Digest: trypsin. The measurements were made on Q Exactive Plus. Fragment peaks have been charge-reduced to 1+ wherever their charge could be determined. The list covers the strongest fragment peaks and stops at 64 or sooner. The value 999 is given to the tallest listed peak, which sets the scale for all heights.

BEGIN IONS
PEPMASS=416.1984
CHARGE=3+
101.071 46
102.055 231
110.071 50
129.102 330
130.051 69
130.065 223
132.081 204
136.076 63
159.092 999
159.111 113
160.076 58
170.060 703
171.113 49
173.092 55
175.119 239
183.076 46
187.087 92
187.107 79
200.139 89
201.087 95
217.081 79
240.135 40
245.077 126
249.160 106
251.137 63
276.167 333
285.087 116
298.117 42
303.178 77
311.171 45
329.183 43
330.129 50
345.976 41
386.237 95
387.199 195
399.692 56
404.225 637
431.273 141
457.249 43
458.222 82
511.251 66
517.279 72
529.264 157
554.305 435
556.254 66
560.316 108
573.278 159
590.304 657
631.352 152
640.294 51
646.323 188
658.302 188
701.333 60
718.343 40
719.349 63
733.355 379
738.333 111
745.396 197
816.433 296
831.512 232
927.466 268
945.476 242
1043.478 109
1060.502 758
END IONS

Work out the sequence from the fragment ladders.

Precursor m/z 416.1984, charge 3+, neutral mass 1245.573 Da.

y ladder, starting at 19.018 for water plus a proton, read from the C-terminus:
y1 175.119: +156.101 = R
y2 303.178: +128.059 = Q
y3 431.273: +128.095 = K
y4 560.316: +129.043 = E
y5 631.352: +71.036 = A
y6 745.396: +114.044 = N
y7 816.433: +71.037 = A
y8 945.476: +129.043 = E
y9 1060.502: +115.026 = D
From: last y ion; to: whole peptide (MH+); difference: 186.08 = W

We match the spectrum to WDEANAEKQR, calculated mass 1245.574 Da.

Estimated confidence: almost certain
Identified fragments: {"W immonium": 159.092, "y9": 1060.502, "y7": 816.433, "y8-H2O": 927.466, "y8": 945.476, "y1": 175.119, "E immonium": 102.055, "y6": 745.396, "y5": 631.352, "y3": 431.273, "y9-NH3": 1043.478, "y4": 560.316, "y2": 303.178, "Q immonium": 101.071, "int AEK-H2O": 311.171, "int AEK": 329.183}